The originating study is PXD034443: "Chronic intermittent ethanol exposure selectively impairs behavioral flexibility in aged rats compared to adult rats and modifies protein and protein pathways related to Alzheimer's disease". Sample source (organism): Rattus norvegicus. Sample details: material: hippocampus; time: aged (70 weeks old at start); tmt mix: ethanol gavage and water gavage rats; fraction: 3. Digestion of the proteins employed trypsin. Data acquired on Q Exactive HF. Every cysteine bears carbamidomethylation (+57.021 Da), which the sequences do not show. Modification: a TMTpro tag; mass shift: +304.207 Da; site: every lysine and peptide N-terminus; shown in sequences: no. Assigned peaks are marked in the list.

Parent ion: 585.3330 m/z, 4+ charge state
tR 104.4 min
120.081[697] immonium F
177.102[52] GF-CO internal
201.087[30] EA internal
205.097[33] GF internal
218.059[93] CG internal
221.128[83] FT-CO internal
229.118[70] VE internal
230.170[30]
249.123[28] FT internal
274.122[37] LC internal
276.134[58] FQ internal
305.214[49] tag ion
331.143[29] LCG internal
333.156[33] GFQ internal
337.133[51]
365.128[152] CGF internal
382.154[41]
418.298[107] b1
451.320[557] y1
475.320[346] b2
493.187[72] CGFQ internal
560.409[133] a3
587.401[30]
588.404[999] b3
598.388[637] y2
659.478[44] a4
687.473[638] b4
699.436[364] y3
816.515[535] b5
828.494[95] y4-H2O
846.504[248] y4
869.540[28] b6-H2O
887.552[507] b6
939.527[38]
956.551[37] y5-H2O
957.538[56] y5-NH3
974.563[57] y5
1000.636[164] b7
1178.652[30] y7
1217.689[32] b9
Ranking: {"IGLVEALCGFQFTFK": "very high"}
PTMs: only the fixed ones; Calculated mass: 2337.3052 Da; Explained intensity: 97%; Cleavages seen: 14 of 14; Species: Rattus norvegicus